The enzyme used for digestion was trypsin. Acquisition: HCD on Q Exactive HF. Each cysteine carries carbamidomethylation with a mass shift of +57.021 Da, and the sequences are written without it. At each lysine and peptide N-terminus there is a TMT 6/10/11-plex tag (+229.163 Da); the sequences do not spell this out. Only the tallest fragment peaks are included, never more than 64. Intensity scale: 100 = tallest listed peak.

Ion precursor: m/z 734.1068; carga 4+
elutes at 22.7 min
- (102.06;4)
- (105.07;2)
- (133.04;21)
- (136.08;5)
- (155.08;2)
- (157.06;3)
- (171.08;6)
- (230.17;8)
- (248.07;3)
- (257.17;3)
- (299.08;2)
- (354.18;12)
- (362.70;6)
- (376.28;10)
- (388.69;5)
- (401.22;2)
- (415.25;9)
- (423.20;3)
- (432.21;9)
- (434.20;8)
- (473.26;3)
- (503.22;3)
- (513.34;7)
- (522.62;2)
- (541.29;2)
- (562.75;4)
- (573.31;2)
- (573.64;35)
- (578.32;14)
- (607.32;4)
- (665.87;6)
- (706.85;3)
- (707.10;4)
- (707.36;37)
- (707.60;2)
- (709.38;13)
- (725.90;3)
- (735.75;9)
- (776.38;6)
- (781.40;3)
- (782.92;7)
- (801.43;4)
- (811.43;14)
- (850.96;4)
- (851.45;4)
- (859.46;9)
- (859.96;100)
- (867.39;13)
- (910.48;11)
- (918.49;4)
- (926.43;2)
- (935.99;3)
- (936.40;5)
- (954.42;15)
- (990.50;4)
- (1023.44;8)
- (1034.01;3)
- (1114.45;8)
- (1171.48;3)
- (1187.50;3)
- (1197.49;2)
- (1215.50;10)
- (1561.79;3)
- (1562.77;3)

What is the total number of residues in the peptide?
19 amino acid residues.

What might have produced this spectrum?
- GQYECSCTPGFSGKDCQHK (0.99)

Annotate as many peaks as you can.
imm. E (102.06), imm. C(cam) (133.04), imm. Y (136.08), int(PG) (155.08), whole tag (230.17), int(CS) (248.07), y2++ (257.17), y1+ (376.28), y4++ (401.22), b2+ (415.25), y8+++ (473.26), y2+ (513.34), y10+++ (541.29), y11+++ (573.64), b3+ (578.32), y12+++ (607.32), y7++ (665.87), b4+ (707.36), y8++ (709.38), y9++ (782.92), y4+ (801.43), y10++ (811.43), y11-H2O++ (850.96), y11-NH3++ (851.45), y11++ (859.96), b5+ (867.39), y12++ (910.48), a6+ (926.43), b6-H2O+ (936.40), b6+ (954.42), y13++ (990.50), y14++ (1034.01), b7+ (1114.45), a8+ (1187.50), b8-H2O+ (1197.49), b8+ (1215.50)